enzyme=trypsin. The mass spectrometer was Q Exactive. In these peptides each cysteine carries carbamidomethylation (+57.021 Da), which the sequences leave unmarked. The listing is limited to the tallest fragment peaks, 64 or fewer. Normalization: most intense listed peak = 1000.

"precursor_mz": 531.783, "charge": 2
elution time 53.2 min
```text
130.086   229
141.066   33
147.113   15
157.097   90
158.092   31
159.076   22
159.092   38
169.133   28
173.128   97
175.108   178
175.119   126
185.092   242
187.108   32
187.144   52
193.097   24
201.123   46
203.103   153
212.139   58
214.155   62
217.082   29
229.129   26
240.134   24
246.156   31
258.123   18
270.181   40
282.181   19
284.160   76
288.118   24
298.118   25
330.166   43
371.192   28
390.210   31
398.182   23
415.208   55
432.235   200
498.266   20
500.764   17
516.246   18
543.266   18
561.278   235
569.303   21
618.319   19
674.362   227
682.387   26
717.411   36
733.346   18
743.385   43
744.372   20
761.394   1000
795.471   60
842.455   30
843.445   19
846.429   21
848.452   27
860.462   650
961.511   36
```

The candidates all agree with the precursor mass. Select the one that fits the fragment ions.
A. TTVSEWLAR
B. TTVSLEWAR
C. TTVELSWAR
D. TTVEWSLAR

(B)

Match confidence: 99%
Peak labels: y1 at 175.119, y2 at 246.156, y3 at 432.235, y4 at 561.278, y5 at 674.362, y6 at 761.394, y7 at 860.462, y8 at 961.511, b2 at 203.103, y1-NH3 at 158.092, y2-NH3 at 229.129, y3-NH3 at 415.208, y4-H2O at 543.266, y6-H2O at 743.385, y6-NH3 at 744.372, y7-H2O at 842.455, b2-H2O at 185.092, b3-H2O at 284.160, b4-H2O at 371.192, a2 at 175.108, TV-CO internal at 173.128, VS internal at 187.108, TV internal at 201.123, WA internal at 258.123, SLE internal at 330.166, SLEW internal at 516.246, immonium W at 159.092